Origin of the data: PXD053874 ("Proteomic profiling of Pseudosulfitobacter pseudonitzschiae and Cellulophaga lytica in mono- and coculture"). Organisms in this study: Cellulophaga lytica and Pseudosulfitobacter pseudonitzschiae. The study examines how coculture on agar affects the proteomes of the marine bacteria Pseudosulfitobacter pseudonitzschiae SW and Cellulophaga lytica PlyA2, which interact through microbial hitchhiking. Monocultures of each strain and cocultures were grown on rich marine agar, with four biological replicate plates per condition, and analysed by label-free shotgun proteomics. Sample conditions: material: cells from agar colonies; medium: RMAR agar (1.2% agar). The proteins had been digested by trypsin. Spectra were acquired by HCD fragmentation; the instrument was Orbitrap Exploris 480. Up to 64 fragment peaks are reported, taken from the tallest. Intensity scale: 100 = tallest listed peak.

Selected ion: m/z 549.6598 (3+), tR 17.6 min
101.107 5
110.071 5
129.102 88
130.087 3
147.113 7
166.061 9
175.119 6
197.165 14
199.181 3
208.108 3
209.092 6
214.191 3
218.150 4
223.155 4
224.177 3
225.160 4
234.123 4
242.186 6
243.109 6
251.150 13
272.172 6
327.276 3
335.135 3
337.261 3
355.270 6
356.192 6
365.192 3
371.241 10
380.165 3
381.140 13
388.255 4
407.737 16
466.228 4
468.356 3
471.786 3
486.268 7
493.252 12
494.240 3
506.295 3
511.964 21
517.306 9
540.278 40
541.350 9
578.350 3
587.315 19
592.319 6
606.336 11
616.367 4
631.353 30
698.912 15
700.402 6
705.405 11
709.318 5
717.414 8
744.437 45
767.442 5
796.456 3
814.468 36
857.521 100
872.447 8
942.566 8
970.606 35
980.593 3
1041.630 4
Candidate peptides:
- IHNQIVKPTVEGLAK | 99%
Formula: C74H127N21O21 | Calculated monoisotopic mass: 1645.9515 Da | Protein: Phosphoribosylamine--glycine ligase (purD, F0RHE9) | Residues: 251-265 | Observed mass: 1645.958 Da | Order taken from the database: V10-E11, G12-L13
Annotated peaks:
101.107,imm. K
110.071,imm. H
129.102,y1-H2O
130.087,y1-NH3
147.113,y1
218.150,y2
223.155,a2
251.150,b2
356.192,int NQI
365.192,b3
380.165,int HNQ
388.255,y4
407.737,y8^2
471.786,y9^2
493.252,b4
511.964,y14^3
606.336,b5
616.367,y6
698.912,y13^2
705.405,b6
717.414,y7
767.442,y14^2
796.456,y8-H2O
814.468,y8
942.566,y9
1041.630,y10
Probable co-eluting peptide: KIIINTIQR (2+), giving y1 175.119, b2 242.186, b3 355.270, b4 468.356, y4 517.306, y5 631.353, y6 744.437, y7 857.521, y8 970.606